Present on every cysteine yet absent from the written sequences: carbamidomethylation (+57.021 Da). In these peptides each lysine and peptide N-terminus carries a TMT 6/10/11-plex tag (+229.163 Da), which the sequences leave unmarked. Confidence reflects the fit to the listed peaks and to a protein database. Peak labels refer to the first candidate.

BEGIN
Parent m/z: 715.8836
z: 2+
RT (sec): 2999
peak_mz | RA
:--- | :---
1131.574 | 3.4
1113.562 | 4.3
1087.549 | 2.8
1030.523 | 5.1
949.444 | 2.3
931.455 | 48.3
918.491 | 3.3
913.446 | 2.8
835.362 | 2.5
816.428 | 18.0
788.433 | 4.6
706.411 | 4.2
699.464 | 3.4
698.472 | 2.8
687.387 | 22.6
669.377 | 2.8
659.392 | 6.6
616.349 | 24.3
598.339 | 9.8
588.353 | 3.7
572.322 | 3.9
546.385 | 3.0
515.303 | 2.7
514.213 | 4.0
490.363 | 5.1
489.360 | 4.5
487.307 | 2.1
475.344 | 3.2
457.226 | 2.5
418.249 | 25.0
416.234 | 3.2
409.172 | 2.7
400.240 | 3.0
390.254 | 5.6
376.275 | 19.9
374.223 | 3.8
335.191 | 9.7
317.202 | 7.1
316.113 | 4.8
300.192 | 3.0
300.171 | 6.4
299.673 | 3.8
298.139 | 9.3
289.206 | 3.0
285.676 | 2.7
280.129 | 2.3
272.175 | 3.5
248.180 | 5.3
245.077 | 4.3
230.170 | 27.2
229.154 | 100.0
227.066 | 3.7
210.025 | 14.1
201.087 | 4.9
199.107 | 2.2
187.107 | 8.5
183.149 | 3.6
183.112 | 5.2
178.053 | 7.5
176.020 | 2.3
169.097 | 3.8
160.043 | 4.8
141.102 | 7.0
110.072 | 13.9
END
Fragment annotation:
229.154,y2 +PL
300.192,y3 +A
317.202,b1 +S
418.249,b2 +T
515.303,b3 +P
616.349,b4 +T
687.387,b5 +A
816.428,b6 +E
931.455,b7 +D
1030.523,b8 +V
1131.574,b9 +T
400.240,b2-H2O
598.339,b4-H2O
669.377,b5-H2O
913.446,b7-H2O
1113.562,b9-H2O
289.206,a1
390.254,a2
487.307,a3
588.353,a4
659.392,a5
788.433,a6
141.102,internal AP-CO
169.097,internal AP
199.107,internal TP
201.087,internal AE
227.066,internal ED-H2O
245.077,internal ED
316.113,internal AED
514.213,internal PTAED
230.170,whole tag
Best candidate: STPTAEDVTAPL, 99%
Modifications: only the fixed ones
Error: +1.6 ppm
Matched intensity: 68%
From protein: Microtubule-associated protein tau (MAPT, P10636)
Protein positions: 68-79
Protein's organism: Homo sapiens
Precursor neutral mass: 1429.753 Da
Peptide ends: one end was not made by the enzyme
Order not shown by the fragments: P11-L12

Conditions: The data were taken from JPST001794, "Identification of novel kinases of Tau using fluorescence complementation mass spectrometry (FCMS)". In terms of species, the sample is from Homo sapiens. Recorded for this sample: treatment: in vitro phosphorylation by ZAP70. Enzyme: trypsin.